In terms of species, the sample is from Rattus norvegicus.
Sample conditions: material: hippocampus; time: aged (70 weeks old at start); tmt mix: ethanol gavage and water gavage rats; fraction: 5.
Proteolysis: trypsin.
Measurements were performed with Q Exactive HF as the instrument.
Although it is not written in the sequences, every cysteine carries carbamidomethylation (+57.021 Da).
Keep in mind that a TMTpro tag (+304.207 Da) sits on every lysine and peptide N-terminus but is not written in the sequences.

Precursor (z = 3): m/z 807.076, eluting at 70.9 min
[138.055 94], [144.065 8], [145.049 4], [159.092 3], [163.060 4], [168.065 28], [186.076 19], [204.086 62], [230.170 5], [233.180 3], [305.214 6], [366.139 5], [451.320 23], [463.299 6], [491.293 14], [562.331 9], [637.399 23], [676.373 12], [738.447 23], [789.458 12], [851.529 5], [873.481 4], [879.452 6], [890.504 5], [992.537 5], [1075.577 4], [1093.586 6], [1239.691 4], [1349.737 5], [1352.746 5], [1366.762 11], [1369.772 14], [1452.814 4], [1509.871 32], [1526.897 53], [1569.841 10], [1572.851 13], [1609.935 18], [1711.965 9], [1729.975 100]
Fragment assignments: HexNAc fragment 138.055, HexNAc fragment 144.065, immonium W 159.092, HexNAc-2H2O 168.065, HexNAc-H2O 186.076, HexNAc 204.086, cleaved tag 305.214, HexHexNAc 366.139, y1 451.320, a1 463.299, b1 491.293, b2 562.331, y2 637.399, b3 676.373, y3 738.447, b4 789.458, y4 851.529, b5-17 873.481, b5 890.504, Y0 1526.897, Y1 1729.975
Peptide: WAN[+892.3172]ITWK (90%)
Calculated mass: 2418.2074 Da
Intensity explained: 76%
Cleavages seen: 6 of 6
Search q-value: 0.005
Species: Rattus norvegicus